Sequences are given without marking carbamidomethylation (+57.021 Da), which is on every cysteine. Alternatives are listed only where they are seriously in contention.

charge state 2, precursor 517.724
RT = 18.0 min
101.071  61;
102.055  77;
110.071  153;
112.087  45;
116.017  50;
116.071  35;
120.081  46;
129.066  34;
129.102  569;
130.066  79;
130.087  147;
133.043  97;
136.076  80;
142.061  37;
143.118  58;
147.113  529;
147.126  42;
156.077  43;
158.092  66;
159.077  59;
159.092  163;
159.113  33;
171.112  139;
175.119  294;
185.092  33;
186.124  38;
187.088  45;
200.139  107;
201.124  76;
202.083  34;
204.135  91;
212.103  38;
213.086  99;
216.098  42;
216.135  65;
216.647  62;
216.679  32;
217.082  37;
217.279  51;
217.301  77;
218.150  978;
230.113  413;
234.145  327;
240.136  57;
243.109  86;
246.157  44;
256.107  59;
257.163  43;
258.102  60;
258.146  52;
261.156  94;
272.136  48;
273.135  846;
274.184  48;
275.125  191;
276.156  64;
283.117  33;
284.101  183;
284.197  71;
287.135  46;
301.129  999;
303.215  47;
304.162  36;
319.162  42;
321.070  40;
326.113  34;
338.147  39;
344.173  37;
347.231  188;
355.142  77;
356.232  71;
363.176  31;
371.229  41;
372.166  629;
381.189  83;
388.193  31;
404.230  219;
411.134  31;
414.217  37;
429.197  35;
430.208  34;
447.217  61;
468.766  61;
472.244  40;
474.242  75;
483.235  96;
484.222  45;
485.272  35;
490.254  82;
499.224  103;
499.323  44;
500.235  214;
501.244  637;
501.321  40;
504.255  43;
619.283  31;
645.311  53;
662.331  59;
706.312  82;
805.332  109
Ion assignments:
mz,ion
230.113,y2
186.124,b2
257.163,b3
356.232,b4
485.272,b5
805.332,b7
212.103,y2-H2O
213.086,y2-NH3
240.136,b3-NH3
102.055,immonium E
133.043,immonium C(cam)
Peptide candidates:
- KGAVECCPN (0.75)

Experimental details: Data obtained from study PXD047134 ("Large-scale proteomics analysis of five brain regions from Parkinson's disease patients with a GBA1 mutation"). The biological source of the sample is Homo sapiens. Sample conditions: material: brain tissue; clinical group: idiopathic Parkinson's disease. Digestion protease: trypsin. Mass spectrometer: Q Exactive HF. Fragmentation method: HCD.